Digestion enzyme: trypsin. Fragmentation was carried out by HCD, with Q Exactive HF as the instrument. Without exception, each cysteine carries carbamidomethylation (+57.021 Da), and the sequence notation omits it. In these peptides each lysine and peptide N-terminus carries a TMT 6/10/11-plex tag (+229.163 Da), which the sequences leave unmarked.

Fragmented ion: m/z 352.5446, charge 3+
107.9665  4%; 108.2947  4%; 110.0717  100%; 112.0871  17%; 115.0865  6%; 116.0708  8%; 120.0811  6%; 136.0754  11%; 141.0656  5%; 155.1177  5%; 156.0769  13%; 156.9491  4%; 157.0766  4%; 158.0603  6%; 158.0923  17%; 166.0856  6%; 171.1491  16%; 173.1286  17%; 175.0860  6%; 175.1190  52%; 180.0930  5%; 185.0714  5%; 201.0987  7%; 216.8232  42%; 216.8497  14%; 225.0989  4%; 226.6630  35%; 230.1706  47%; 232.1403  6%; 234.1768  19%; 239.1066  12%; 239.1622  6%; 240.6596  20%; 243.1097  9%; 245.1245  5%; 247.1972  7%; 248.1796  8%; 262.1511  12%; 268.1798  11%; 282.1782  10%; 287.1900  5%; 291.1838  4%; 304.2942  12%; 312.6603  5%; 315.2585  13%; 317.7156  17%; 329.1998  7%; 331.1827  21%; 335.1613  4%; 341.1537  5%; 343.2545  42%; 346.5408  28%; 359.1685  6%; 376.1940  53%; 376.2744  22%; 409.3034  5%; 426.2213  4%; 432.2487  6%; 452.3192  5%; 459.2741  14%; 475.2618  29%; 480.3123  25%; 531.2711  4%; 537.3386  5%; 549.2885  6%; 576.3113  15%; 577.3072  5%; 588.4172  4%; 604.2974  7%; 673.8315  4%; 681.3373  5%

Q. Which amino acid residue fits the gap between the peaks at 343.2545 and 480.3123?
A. The spacing of 137.0578 matches histidine (H), whose residue mass is 137.0589.

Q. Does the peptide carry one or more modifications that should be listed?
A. No.

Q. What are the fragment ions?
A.
  110.0717 immonium H
  112.0871 immonium R-NH3
  158.0923 y(1)-NH3
  175.1190 y(1)
  230.1706 cleaved tag
  240.6596 b(2) 2+
  245.1245 y(2)-NH3
  262.1511 y(2)
  282.1782 b(3)-H2O 2+
  291.1838 b(3) 2+
  315.2585 a(1)
  343.2545 b(1)
  346.5408 precursor-H2O 3+
  359.1685 y(3)-NH3
  376.1940 y(3)
  432.2487 b(6)-H2O 2+
  452.3192 a(2)
  475.2618 y(4)
  480.3123 b(2)
  576.3113 y(5)

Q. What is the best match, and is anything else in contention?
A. LHTVNSR
Probability correct: 0.99
Runners-up: none

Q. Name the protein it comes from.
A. Zinc finger homeobox 3 (Zfhx3, A0ABK0L407), residues 1056 to 1062; number of other genes with the same peptide: 1.

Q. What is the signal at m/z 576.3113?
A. The peak at m/z 576.3113 comes from y(5), that is, the last 5 residues (TVNSR), charge 1+.

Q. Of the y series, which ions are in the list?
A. y1, y2, y3, y4 and y5.